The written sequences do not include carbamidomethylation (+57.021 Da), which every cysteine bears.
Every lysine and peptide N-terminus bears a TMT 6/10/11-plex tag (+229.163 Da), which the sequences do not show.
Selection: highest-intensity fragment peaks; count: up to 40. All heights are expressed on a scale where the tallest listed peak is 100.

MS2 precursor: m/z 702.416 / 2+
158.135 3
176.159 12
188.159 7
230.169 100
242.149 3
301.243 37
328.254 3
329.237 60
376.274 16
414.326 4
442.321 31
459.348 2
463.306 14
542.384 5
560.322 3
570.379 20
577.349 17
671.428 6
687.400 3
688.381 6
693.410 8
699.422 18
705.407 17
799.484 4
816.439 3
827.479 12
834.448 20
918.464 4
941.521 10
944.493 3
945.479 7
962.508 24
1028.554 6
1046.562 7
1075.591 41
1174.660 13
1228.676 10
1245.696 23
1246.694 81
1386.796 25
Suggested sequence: VLQEQNSK
P(correct): 0.99
Formula: C55[13C]8H108N14[15N]2O19
Calculated mass: 1402.8186 Da
Share of listed intensity explained: 72%
Bond coverage: 7 of 7
Protein's organism: Nematostella vectensis
Interpreted peaks:
230.169,whole tag
242.149,LQ internal
301.243,a1
329.237,b1
376.274,y1
414.326,a2
442.321,b2
463.306,y2
542.384,a3
560.322,y3-NH3
570.379,b3
577.349,y3
671.428,a4
687.400,y4-H2O
688.381,y4-NH3
693.410,parent-H2O++
699.422,b4
705.407,y4
799.484,a5
816.439,y5-H2O
827.479,b5
834.448,y5
941.521,b6
944.493,y6-H2O
945.479,y6-NH3
962.508,y6
1028.554,b7
1075.591,y7

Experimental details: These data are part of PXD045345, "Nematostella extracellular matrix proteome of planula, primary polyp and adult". Species: Nematostella vectensis. Sample details: material: decellularized mesoglea (extracellular matrix). For digestion, trypsin was used. Acquisition was done on Q Exactive.